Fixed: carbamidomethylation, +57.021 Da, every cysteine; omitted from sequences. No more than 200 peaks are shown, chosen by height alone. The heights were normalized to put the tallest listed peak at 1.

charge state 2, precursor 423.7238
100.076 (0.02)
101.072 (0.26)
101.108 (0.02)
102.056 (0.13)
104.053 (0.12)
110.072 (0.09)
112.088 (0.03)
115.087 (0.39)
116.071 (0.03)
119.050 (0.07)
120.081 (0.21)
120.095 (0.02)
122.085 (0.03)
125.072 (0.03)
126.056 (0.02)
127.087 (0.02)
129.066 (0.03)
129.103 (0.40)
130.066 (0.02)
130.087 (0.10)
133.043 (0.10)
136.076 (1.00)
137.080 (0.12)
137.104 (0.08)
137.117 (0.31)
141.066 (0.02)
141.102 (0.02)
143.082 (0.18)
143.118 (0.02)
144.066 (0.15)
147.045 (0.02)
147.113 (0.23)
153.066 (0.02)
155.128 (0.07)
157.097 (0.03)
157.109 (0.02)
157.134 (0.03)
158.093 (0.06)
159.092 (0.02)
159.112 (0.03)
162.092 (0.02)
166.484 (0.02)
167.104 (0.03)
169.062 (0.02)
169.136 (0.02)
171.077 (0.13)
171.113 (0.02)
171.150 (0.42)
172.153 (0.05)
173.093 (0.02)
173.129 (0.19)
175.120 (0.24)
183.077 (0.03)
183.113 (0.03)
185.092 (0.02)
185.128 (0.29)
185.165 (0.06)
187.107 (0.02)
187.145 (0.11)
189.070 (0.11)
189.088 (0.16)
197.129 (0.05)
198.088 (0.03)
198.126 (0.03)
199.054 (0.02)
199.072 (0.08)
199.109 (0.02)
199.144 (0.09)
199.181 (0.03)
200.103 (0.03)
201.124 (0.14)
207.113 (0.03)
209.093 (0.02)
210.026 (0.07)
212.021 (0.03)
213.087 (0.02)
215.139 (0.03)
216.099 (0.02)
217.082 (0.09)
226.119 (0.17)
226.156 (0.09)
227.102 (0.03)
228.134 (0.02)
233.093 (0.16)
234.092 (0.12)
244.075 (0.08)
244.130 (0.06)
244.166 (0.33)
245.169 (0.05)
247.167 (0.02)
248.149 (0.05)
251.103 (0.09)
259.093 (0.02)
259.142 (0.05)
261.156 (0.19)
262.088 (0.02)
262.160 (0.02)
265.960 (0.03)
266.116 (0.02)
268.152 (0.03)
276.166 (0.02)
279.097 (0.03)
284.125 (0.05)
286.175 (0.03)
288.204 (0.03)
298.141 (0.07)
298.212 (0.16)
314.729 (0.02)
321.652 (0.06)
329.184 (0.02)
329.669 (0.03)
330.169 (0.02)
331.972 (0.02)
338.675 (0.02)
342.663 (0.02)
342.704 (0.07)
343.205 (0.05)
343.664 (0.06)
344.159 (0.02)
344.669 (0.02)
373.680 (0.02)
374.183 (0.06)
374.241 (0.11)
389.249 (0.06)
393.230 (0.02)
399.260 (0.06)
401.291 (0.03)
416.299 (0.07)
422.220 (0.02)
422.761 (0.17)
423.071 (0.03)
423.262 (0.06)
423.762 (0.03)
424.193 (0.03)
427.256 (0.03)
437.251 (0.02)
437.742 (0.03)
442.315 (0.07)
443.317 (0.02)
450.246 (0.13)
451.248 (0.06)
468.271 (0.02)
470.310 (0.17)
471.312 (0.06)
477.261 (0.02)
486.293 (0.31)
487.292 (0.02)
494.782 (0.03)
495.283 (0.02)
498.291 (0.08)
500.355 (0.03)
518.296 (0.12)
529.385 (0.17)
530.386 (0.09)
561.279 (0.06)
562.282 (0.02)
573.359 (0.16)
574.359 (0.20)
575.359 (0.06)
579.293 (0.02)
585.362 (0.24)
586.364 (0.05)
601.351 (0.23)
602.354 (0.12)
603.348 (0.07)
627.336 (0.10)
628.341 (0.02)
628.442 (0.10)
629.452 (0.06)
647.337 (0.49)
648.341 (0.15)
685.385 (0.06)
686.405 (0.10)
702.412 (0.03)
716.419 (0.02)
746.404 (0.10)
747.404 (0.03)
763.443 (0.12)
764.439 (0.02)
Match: CTVSLTR(+10), probability 90%
Mods: a heavy SILAC label on R7 | Error: +3.1 ppm | Bonds covered: 6 of 6 | Neutral mass: 845.433 Da | Order not shown by the fragments: none
Marked peaks: 185.13 [y1], 286.18 [y2], 399.26 [y3], 486.29 [y4], 585.36 [y5], 686.41 [y6], 262.09 [b2], 561.28 [b5], 244.08 [b2-18], 133.04 [a1], 234.09 [a2], 487.29 [y4 M+1], 562.28 [b5 M+1], 586.36 [y5 M+1]

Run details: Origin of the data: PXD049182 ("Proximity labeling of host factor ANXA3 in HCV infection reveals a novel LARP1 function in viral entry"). Conditions of this sample: organism: Homo sapiens; hepatitis C virus; strain: Huh7.5; material: cell lysate streptavidin pull-down; extract: biotinylated proteins, streptavidin enrichment, in-gel trypsin digest. Enzymatic digestion was performed using trypsin. Recorded with HCD fragmentation (instrument: Q Exactive).